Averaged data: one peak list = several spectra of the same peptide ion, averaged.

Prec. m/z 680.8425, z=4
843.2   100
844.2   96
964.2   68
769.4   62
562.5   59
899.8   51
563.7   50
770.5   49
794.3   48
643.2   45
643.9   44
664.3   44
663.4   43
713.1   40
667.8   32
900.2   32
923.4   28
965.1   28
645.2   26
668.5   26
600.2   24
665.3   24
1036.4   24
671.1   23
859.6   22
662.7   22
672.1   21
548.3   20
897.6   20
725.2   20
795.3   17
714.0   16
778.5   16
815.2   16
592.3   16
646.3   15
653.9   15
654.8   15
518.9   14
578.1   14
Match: KLNVVEQEKIDQLM(ox)IEMDGTENK [fairly high, 90%]
Modifications: oxidation on M14
Intensity explained: 52%
Bonds covered: 6 of 22
Species: Rattus norvegicus
Annotated peaks:
mz,ion
548.3,y5
663.4,y6
794.3,y7
923.4,y8
1036.4,y9
518.9,y9++
592.3,y10++
769.4,b13++
843.2,b14++
562.5,b14+++
899.8,b15++
600.2,b15+++
964.2,b16++
643.2,b16+++
725.2,b18+++
645.2,y6-H2O
713.1,b12++ or y12++
795.3,y7 isotope

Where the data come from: This one is from Rattus norvegicus. Fragmentation | CID. Fragment m/z values are accurate only to about 0.5.